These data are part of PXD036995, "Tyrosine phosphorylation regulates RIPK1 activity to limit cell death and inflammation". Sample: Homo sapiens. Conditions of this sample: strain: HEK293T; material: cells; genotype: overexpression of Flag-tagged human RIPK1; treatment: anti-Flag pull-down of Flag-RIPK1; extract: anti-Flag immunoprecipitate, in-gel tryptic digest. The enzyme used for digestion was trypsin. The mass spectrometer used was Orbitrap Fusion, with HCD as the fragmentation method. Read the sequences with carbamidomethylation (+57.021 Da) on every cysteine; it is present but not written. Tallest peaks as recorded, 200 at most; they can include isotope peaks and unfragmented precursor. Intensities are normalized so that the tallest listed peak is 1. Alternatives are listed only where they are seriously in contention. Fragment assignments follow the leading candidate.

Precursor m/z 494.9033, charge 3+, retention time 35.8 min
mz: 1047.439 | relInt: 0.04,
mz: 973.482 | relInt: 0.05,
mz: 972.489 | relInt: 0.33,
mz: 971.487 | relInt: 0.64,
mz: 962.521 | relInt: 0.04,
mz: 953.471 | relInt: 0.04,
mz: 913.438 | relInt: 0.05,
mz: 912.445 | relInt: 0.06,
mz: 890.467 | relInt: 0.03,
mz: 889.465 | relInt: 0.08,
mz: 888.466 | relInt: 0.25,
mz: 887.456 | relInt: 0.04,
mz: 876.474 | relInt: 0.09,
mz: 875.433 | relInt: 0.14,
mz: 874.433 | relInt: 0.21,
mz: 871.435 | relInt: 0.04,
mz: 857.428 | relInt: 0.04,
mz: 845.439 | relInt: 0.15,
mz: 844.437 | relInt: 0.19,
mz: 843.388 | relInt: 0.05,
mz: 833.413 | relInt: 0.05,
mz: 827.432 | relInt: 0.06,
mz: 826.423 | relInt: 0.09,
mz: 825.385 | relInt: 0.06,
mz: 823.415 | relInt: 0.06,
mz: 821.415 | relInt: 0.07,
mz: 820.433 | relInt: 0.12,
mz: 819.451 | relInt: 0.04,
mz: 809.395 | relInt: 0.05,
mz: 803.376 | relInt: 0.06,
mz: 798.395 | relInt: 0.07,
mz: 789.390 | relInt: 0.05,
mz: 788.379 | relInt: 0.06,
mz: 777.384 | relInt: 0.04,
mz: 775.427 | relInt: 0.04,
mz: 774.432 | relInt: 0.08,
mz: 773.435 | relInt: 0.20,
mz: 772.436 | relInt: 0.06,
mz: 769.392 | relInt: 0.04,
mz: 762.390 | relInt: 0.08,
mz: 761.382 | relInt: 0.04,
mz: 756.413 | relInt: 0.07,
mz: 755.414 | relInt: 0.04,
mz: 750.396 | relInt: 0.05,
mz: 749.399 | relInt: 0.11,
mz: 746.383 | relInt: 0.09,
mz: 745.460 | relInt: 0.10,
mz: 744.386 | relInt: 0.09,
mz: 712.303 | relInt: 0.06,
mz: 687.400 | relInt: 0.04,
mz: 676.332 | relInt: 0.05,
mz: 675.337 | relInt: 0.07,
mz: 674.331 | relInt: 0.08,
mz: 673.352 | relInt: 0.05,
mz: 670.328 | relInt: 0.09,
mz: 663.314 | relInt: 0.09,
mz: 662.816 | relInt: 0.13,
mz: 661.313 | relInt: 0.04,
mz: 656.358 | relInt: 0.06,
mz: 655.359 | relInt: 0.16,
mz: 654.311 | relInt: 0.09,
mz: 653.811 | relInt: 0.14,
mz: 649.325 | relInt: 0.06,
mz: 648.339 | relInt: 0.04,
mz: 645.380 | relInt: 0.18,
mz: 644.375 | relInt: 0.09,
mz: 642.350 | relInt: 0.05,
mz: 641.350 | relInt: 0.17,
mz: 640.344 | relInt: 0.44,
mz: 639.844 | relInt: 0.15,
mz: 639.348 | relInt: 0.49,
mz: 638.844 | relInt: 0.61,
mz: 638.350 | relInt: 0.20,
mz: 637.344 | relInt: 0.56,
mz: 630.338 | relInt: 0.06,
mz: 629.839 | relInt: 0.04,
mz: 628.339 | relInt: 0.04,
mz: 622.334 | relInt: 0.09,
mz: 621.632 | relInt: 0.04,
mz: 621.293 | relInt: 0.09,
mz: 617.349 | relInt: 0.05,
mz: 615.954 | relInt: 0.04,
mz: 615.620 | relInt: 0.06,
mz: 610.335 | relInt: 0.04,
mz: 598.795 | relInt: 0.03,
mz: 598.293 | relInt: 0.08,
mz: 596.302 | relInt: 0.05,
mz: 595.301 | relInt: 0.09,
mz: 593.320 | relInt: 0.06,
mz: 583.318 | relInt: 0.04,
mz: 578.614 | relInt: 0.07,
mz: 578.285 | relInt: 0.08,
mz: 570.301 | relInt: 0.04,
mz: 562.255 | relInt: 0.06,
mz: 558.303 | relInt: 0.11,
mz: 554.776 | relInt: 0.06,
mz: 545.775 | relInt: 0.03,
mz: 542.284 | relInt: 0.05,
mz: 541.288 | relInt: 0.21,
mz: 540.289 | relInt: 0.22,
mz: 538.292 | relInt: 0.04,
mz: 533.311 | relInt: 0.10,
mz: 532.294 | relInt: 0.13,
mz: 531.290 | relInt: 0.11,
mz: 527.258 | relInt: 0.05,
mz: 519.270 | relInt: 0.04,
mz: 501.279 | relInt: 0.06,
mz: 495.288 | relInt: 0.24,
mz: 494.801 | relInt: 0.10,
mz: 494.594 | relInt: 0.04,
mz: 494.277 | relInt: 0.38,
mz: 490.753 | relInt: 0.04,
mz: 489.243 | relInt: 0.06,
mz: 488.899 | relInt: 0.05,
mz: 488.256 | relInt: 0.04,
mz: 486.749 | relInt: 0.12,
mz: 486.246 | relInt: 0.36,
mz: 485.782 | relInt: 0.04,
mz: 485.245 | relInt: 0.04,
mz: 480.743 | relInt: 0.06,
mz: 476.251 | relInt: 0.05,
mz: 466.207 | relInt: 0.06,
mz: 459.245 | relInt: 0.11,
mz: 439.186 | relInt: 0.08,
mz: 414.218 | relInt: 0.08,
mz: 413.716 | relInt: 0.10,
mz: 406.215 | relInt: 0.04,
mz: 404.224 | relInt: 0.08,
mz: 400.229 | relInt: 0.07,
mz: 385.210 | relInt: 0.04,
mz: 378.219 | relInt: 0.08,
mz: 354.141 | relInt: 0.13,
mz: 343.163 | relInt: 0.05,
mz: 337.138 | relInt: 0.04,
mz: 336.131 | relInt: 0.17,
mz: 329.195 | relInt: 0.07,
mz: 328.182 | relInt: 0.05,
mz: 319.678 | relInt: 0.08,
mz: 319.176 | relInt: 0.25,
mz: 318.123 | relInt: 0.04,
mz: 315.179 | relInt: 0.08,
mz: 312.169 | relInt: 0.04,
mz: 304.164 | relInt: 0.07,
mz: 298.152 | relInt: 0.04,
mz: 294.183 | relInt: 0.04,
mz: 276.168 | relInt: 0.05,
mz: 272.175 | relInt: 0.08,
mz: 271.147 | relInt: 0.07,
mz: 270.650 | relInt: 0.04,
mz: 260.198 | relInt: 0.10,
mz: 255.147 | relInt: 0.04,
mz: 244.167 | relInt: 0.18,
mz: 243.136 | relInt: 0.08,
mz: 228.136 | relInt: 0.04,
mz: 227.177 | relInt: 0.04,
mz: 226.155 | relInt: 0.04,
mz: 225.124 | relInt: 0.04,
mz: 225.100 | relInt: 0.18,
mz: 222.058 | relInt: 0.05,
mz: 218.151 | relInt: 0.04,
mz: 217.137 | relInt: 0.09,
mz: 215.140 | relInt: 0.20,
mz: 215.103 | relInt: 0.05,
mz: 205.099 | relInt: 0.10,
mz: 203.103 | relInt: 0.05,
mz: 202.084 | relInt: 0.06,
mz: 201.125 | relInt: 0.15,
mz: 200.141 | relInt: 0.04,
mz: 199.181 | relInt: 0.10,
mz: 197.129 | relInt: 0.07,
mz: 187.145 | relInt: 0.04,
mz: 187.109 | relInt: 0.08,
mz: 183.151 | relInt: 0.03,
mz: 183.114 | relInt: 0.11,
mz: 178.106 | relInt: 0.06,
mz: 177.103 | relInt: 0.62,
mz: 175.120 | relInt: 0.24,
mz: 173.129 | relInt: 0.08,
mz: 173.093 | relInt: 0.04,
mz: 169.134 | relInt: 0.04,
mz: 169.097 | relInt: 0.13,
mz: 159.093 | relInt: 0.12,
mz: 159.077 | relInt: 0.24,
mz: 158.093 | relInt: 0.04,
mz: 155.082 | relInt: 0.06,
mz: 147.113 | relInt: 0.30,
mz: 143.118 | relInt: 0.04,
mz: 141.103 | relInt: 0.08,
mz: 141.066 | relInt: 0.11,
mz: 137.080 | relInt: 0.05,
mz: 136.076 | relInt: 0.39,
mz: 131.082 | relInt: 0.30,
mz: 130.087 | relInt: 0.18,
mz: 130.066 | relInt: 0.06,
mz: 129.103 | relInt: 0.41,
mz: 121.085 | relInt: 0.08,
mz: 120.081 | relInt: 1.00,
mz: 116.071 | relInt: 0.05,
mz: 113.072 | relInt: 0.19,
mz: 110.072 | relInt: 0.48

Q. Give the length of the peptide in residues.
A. Residues: 13.

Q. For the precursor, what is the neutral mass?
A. 1481.688 Da, from (m/z − 1.00728) × 3.

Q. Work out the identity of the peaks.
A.
| m/z | ion |
|---|---|
| 147.113 | y1+ |
| 260.198 | y2+ |
| 533.311 | y4+ |
| 648.339 | y5+ |
| 777.384 | y6+ |
| 874.433 | y7+ |
| 971.487 | y8+ |
| 486.246 | y8++ |
| 554.776 | y9++ |
| 598.293 | y10++ |
| 662.816 | y11++ |
| 159.077 | b2+ |
| 129.103 | y1-H2O+ |
| 130.087 | y1-NH3+ |
| 953.471 | y8-H2O+ |
| 545.775 | y9-H2O++ |
| 653.811 | y11-H2O++ |
| 141.066 | b2-H2O+ |
| 131.082 | a2+ |
| 488.899 | p-H2O+++ |
| 336.131 | ESH-H2O internal |
| 354.141 | ESH internal |
| 439.186 | PPED internal |
| 110.072 | H immonium |
| 159.093 | W immonium |
| 486.749 | y8++ 13C |
| 598.795 | y10++ 13C |
| 654.311 | y11-H2O++ 13C |
| 663.314 | y11++ 13C |
| 875.433 | y7+ 13C |
| 972.489 | y8+ 13C |

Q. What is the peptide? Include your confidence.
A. GTESHPPEDSWLK, confident, 99%

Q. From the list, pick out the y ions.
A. y1, y2, y4, y5, y6, y7, y8, y9, y10 and y11.